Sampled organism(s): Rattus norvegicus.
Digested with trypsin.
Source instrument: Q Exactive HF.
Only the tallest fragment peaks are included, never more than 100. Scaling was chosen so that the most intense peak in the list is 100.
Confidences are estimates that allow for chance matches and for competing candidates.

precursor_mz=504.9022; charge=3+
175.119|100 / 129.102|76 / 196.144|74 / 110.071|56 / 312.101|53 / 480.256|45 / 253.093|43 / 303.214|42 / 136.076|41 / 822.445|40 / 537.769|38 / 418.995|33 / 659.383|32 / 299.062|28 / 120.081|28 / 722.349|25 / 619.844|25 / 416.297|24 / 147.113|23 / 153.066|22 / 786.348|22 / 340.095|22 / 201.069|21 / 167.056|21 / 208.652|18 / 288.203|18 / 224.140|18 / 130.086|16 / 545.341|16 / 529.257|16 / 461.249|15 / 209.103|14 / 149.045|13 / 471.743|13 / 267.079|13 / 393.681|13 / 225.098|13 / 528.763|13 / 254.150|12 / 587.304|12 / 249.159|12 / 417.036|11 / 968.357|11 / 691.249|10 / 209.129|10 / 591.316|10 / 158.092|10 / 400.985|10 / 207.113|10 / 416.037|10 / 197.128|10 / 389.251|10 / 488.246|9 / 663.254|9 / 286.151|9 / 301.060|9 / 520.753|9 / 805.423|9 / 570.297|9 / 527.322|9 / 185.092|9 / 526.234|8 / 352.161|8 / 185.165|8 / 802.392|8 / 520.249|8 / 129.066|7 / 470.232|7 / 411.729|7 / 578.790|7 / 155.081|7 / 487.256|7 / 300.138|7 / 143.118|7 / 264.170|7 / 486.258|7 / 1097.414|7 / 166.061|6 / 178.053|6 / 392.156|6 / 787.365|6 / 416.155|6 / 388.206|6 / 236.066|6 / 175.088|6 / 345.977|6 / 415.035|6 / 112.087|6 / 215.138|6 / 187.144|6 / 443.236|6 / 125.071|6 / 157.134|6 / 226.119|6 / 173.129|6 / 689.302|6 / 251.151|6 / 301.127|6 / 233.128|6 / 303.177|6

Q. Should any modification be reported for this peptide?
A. Yes (cyclisation to pyroglutamate on the N-terminus and N-ethylmaleimide on C2).

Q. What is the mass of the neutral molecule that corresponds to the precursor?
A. First m/z − 1.00728, then × 3: 1511.685 Da.

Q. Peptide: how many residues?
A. It contains 11 residues.

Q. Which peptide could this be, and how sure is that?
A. {"(pyro)-QC(nem)VDHYNEIKR": "99%"}

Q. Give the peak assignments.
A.
m/z 110.071: immonium H
m/z 112.087: immonium R-NH3
m/z 136.076: immonium Y
m/z 158.092: y1-NH3
m/z 175.119: y1
m/z 208.652: y3^2
m/z 225.098: int. DH-CO
m/z 253.093: int. DH
m/z 264.170: y4-H2O^2
m/z 301.127: int. HY
m/z 303.214: y2
m/z 312.101: a2
m/z 340.095: b2
m/z 352.161: int. VDH
m/z 411.729: y6^2
m/z 416.155: int. DHY
m/z 416.297: y3
m/z 471.743: y7-NH3^2
m/z 480.256: y7^2
m/z 528.763: y8-H2O^2
m/z 529.257: y8-NH3^2
m/z 537.769: y8^2
m/z 545.341: y4
m/z 578.790: y9-NH3^2
m/z 587.304: y9^2
m/z 659.383: y5
m/z 663.254: a5
m/z 691.249: b5
m/z 805.423: y6-NH3
m/z 822.445: y6
m/z 968.357: b7

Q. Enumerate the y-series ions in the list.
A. y1, y2, y3, y4, y5, y6, y7, y8 and y9.

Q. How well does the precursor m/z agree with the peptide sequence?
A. The computed m/z is 504.9015; the error is therefore +1.4 ppm.

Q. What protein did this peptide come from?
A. NADH dehydrogenase [ubiquinone] 1 alpha subcomplex subunit 10, mitochondrial (Ndufa10, Q561S0), residues 182 to 192; number of other genes with the same peptide: 1.

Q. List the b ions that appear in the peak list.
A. b2, b5 and b7.